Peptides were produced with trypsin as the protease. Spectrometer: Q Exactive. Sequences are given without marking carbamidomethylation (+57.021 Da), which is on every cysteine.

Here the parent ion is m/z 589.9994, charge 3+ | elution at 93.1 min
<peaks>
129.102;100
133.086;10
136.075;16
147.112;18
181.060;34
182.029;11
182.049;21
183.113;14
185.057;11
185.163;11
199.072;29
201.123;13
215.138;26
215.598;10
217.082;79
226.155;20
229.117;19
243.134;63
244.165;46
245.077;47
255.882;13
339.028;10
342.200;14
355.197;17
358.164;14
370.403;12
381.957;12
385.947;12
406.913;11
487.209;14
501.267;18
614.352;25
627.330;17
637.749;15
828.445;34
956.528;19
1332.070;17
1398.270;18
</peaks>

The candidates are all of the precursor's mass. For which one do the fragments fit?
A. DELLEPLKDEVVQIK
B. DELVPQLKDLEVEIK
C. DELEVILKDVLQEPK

The answer is C, DELEVILKDVLQEPK. Matched fragment ions of the b and y series: 4 for A, 3 for B and 9 for C.

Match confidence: firm, 99%
Fragment annotation: {"y1-H2O+": 129.102, "y1+": 147.112, "a2+": 217.082, "y2-H2O+": 226.155, "y2+": 244.165, "b2+": 245.077, "internal-LEV": 342.200, "y3-H2O+": 355.197, "b3+": 358.164, "b4+": 487.209, "y4+": 501.267, "y5+": 614.352, "y7+": 828.445, "y8+": 956.528}